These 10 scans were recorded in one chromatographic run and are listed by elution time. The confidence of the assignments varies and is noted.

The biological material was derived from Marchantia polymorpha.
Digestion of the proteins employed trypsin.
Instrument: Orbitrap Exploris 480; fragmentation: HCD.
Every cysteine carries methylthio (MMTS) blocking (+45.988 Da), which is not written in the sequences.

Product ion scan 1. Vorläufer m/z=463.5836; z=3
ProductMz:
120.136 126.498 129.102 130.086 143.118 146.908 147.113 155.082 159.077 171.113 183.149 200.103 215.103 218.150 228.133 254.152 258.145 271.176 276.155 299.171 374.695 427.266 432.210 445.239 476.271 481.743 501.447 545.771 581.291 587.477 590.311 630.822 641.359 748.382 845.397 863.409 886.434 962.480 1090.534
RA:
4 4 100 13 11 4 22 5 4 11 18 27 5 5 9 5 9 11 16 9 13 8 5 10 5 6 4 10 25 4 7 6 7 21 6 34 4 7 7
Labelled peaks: 147.113 y1; 962.480 y8; 481.743 y8^2; 1090.534 y9; 545.771 y9^2; 581.291 y10^2; 630.822 y11^2; 427.266 b4; 129.102 y1-H2O; 130.086 y1-NH3; 299.171 int(VAQ)
Top candidate: KVAQLEEDVMVK
Certainty: moderate, 70%

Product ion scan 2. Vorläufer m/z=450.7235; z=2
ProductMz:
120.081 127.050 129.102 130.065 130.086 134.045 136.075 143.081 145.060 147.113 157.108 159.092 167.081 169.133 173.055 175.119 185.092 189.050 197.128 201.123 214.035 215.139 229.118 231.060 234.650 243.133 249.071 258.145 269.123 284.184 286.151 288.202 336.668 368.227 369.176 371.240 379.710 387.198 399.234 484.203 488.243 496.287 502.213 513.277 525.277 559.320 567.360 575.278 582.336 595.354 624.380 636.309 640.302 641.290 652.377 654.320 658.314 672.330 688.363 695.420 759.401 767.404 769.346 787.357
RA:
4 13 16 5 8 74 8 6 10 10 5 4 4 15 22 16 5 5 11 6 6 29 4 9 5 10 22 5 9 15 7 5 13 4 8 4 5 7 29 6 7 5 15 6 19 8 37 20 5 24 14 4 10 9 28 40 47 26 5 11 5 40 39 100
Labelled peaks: 175.119 y1; 387.198 y3; 488.243 y4; 575.278 y5; 672.330 y6; 336.668 y6^2; 787.357 y7; 229.118 b2; 157.108 y1-H2O; 654.320 y6-H2O; 769.346 y7-H2O; 201.123 a2
Top candidate: LDPSTPDR
Certainty: strong, 95%

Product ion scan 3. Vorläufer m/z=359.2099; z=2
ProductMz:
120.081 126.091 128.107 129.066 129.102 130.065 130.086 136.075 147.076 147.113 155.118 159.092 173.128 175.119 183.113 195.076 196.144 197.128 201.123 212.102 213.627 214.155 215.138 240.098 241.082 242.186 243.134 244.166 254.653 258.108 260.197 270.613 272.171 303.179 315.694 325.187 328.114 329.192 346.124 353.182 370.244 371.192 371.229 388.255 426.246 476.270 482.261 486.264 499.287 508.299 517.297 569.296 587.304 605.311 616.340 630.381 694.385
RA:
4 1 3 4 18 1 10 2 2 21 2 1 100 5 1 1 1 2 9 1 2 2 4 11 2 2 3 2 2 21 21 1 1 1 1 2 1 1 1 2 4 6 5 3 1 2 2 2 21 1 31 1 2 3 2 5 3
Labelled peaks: 147.113 y1; 260.197 y2; 388.255 y4; 517.297 y5; 630.381 y6; 315.694 y6^2; 201.123 b2; 129.102 y1-H2O; 130.086 y1-NH3; 242.186 y2-H2O; 370.244 y4-H2O; 371.229 y4-NH3; 499.287 y5-H2O; 183.113 b2-H2O; 173.128 a2; 129.066 int(GA); 215.138 int(LE-CO); 240.098 int(EGA-H2O); 243.134 int(LE); 258.108 int(EGA); 371.192 int(LEGA)
Top candidate: SLEGAIK
Certainty: moderate, 75%

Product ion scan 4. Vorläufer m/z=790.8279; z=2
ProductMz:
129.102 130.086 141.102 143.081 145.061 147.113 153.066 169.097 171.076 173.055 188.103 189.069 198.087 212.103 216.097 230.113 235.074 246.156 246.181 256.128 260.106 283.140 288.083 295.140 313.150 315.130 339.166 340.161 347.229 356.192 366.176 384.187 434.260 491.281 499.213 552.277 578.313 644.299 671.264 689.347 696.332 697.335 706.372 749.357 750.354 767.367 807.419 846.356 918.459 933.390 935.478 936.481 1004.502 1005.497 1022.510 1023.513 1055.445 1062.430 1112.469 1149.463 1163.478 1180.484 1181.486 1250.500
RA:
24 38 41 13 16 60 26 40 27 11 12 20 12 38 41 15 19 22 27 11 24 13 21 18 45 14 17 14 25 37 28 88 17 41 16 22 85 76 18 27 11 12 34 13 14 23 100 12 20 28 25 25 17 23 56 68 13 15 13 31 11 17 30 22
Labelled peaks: 246.156 y2; 644.299 y6; 846.356 y8; 933.390 y9; 1062.430 y10; 1149.463 y11; 1250.500 y12; 189.069 b2; 260.106 b3
Top candidate: GMAATSESSDPADDAR
Certainty: strong, 90%

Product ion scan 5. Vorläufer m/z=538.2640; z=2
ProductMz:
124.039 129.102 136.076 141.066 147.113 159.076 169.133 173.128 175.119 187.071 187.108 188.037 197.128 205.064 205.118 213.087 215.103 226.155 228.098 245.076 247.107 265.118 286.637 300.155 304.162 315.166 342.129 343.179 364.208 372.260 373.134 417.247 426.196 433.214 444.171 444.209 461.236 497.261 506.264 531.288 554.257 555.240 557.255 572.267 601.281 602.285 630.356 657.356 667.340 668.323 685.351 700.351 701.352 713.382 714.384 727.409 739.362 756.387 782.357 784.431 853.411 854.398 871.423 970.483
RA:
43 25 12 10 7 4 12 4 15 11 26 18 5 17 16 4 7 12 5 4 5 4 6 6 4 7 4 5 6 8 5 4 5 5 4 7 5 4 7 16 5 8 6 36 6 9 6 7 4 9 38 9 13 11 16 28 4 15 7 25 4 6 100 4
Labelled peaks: 175.119 y1; 304.162 y2; 417.247 y3; 531.288 y4; 630.356 y5; 727.409 y6; 364.208 y6^2; 784.431 y7; 205.064 b2; 141.066 b2-CH4SO; 228.098 b3-CH4SO; 506.264 prec-CH4SO^2
Top candidate: GM[Oxidation]SGPVNIER
Certainty: very strong, 99%
Apparently also in the isolation window: KEEDVVPVPDEPKK (3+), giving 147.113 y1; 372.260 y3; 601.281 b5; 700.351 b6; 713.382 y6

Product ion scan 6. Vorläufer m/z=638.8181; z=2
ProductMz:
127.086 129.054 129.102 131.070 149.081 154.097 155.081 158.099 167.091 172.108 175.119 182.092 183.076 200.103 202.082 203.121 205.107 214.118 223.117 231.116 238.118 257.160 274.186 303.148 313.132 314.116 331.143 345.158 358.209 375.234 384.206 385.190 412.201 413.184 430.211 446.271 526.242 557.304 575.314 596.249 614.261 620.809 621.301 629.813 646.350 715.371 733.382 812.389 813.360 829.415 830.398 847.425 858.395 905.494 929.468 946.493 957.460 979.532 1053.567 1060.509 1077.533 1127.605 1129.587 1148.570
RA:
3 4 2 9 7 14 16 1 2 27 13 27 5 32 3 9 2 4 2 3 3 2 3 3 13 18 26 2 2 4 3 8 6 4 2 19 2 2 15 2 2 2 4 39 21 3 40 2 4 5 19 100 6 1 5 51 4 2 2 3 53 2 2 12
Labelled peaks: 175.119 y1; 274.186 y2; 375.234 y3; 446.271 y4; 575.314 y5; 646.350 y6; 733.382 y7; 847.425 y8; 946.493 y9; 1077.533 y10; 1148.570 y11; 200.103 b2; 331.143 b3; 430.211 b4; 257.160 y2-NH3; 358.209 y3-NH3; 557.304 y5-H2O; 715.371 y7-H2O; 829.415 y8-H2O; 830.398 y8-NH3; 929.468 y9-NH3; 1060.509 y10-NH3; 182.092 b2-H2O; 183.076 b2-NH3; 313.132 b3-H2O; 314.116 b3-NH3; 412.201 b4-H2O; 413.184 b4-NH3; 526.242 b5-H2O; 614.261 b6-NH3; 813.360 b8-H2O; 172.108 a2; 303.148 a3; 629.813 prec-H2O^2; 202.082 int(NS); 203.121 int(MV-CO); 214.118 int(VN); 231.116 int(MV); 345.158 int(MVN)
Top candidate: QAMVNSAEATVR
Certainty: very strong, 99%

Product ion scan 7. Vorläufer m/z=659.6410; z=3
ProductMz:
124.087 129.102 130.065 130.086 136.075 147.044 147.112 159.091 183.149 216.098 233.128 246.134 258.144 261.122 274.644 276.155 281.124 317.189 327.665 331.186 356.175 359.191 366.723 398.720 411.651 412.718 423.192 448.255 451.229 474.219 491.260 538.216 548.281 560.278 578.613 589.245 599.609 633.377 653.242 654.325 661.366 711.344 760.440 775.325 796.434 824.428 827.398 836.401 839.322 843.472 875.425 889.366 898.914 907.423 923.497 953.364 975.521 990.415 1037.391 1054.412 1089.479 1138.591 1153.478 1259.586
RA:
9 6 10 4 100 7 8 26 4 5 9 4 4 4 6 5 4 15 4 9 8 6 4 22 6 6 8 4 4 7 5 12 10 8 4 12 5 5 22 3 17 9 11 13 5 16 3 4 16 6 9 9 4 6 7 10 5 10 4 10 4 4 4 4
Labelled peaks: no ion series assigned
Top candidate: unknown

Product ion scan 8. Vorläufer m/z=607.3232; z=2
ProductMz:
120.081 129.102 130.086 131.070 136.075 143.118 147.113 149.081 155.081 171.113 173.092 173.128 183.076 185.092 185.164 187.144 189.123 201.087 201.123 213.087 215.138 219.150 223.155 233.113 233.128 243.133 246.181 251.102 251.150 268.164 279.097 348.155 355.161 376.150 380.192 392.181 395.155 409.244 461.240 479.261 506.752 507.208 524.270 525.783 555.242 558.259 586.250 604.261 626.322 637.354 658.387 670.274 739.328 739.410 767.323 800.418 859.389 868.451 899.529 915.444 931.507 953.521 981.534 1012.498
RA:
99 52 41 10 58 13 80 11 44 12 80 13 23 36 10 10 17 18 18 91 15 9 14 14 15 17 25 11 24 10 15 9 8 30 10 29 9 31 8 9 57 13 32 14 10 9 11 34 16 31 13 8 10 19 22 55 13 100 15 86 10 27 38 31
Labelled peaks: no ion series assigned
Top candidate: none found

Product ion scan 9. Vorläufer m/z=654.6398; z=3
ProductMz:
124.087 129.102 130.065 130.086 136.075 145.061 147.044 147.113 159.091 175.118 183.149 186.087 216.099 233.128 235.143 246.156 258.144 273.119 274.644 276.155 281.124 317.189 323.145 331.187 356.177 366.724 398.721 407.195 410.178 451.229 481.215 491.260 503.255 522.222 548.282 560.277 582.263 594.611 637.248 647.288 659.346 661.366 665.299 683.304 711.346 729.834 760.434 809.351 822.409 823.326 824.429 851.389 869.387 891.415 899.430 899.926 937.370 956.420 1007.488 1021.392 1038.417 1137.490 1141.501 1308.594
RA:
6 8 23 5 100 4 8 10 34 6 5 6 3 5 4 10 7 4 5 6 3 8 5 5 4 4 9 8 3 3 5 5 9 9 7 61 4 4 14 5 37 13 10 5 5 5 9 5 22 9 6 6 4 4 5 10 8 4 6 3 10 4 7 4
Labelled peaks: no ion series assigned
Top candidate: unidentified

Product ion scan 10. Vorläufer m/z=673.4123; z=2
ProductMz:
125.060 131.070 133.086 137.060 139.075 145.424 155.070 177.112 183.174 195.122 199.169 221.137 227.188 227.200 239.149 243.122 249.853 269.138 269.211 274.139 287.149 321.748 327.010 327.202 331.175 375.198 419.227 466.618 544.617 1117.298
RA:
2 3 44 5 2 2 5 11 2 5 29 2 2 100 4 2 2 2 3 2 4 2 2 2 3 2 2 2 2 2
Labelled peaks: no ion series assigned
Top candidate: not identified